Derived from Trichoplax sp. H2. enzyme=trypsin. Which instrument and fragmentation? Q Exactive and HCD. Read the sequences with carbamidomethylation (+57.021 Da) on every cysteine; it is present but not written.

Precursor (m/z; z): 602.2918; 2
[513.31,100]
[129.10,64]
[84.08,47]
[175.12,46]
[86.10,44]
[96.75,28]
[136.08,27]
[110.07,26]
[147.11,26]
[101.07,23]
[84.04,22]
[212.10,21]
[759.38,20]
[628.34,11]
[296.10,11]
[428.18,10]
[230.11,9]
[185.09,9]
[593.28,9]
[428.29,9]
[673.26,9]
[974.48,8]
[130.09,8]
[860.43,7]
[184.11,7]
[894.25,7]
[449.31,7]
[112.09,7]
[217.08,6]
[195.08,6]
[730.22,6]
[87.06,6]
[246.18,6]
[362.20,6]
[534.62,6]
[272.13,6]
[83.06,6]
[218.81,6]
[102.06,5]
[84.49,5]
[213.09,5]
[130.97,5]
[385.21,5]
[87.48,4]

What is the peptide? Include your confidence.
QTNTMDPQLR
Confidence: confident

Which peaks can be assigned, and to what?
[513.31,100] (y4)
[129.10,64] (?)
[84.08,47] (?)
[175.12,46] (y1)
[86.10,44] (imm. L/I)
[96.75,28] (?)
[136.08,27] (?)
[110.07,26] (?)
[147.11,26] (?)
[101.07,23] (a1)
[84.04,22] (imm. Q-NH3)
[212.10,21] (b2-H2O)
[759.38,20] (y6)
[628.34,11] (y5)
[296.10,11] (?)
[428.18,10] (b4-NH3)
[230.11,9] (b2)
[185.09,9] (?)
[593.28,9] (precursor-H2O(2+))
[428.29,9] (?)
[673.26,9] (b6-H2O)
[974.48,8] (y8)
[130.09,8] (?)
[860.43,7] (y7)
[184.11,7] (?)
[894.25,7] (?)
[449.31,7] (?)
[112.09,7] (imm. R-NH3)
[217.08,6] (?)
[195.08,6] (?)
[730.22,6] (?)
[87.06,6] (imm. N)
[246.18,6] (?)
[362.20,6] (?)
[534.62,6] (?)
[272.13,6] (?)
[83.06,6] (?)
[218.81,6] (?)
[102.06,5] (?)
[84.49,5] (?)
[213.09,5] (b2-NH3)
[130.97,5] (?)
[385.21,5] (?)
[87.48,4] (?)

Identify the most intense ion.
Ion: y4. m/z: 513.31. Corresponds to the last 4 residues (PQLR), charge 1+.

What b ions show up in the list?
b2.

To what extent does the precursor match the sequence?
The error is -1.9 ppm, given a calculated m/z of 602.2930.

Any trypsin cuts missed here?
No site was missed.